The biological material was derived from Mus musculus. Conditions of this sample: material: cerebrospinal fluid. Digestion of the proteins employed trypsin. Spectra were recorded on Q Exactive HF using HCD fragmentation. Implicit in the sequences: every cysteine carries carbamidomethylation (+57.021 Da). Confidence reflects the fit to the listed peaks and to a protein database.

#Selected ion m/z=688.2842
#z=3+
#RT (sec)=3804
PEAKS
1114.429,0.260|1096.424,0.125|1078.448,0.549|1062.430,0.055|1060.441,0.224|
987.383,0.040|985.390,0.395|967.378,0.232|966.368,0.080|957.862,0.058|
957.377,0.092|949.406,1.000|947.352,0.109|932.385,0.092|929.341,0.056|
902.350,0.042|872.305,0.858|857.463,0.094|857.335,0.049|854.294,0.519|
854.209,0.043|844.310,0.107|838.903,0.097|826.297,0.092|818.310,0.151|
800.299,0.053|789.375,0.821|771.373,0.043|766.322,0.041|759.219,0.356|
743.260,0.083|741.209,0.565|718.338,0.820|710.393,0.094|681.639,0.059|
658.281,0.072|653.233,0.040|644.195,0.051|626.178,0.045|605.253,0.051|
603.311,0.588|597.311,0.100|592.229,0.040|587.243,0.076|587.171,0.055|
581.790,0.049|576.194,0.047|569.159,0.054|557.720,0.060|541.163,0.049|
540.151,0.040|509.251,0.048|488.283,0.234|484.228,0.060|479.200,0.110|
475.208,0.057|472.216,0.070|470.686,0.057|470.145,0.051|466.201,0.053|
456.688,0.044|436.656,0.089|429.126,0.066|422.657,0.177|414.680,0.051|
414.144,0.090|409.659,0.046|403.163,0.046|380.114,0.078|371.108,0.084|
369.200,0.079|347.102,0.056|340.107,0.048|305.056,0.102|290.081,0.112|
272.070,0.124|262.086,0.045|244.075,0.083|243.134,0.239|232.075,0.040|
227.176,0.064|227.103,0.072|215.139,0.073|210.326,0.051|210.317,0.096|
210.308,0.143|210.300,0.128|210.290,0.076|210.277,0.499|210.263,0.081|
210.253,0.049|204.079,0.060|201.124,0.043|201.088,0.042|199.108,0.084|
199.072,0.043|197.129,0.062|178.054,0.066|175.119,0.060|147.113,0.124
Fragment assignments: 201.088 = AE internal, 204.079 = CA-28 internal, 227.176 = LL internal, 232.075 = CA internal, 243.134 = y2-18, 262.086 = a2, 272.070 = b2-18, 290.081 = b2, 347.102 = CAD internal, 371.108 = b6-18^2+, 380.114 = b6^2+, 403.163 = LEC internal, 436.656 = b7^2+, 466.201 = y8-18^2+, 470.145 = CHGD internal, 472.216 = DRAE internal, 475.208 = y8^2+, 488.283 = y4, 557.720 = b9^2+, 569.159 = b4-18, 587.171 = b4, 603.311 = y5, 626.178 = b5-18, 644.195 = b5, 718.338 = y6, 741.209 = b6-18, 759.219 = b6, 789.375 = y7, 844.310 = a7, 854.294 = b7-18, 872.305 = b7, 932.385 = y8-17, 949.406 = y8, 957.862 = b16-17^2+, 966.368 = b16^2+, 985.390 = b8, 1060.441 = y9-18, 1078.448 = y9, 1096.424 = b9-18, 1114.429 = b9
Possible sequences: {"ECCHGDLLECADDRAEL": "firm, 99%"}
PTMs: only the fixed ones; Error: +5.7 ppm; Cleavages seen: 12 of 16; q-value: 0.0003; Taxon: Mus musculus; Cleavage: one end was not made by the enzyme; Residues the ladder does not order: E1-C2, C3-H4, R14-E16